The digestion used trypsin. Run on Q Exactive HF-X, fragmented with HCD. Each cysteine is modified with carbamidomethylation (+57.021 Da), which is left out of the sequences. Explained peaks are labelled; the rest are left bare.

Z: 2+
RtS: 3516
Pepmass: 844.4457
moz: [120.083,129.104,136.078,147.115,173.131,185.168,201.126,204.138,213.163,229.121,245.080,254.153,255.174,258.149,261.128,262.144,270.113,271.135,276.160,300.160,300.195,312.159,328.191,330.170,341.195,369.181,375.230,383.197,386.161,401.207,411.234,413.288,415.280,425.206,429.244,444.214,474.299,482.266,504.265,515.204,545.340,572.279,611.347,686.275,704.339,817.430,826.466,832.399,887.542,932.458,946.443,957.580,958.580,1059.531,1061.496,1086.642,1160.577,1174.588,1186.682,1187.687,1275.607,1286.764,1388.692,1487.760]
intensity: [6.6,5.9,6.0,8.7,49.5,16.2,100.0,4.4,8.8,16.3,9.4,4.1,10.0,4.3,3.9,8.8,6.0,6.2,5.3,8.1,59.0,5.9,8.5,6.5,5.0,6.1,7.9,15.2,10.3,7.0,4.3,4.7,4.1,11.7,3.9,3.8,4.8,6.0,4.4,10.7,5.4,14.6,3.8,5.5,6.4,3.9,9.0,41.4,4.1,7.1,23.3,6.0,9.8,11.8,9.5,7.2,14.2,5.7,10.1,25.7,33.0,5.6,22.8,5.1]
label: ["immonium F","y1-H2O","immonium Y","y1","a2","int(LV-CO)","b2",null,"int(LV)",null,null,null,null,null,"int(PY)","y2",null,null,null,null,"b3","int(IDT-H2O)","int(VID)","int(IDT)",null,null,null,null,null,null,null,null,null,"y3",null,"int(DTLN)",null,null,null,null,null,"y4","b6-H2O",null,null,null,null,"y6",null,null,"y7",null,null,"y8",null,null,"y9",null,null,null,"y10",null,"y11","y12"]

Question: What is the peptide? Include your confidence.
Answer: SLVIDTLNPYFYDK
Chance of being right: 0.99
Probably mixed in: LDATVTQADLLAVVEK (2+, m/z 843.48): b2 229.121, y2 276.160, b3 300.160, y3 375.230, b4 401.207, y4 474.299, y5 545.340, y9 957.580, y11 1186.682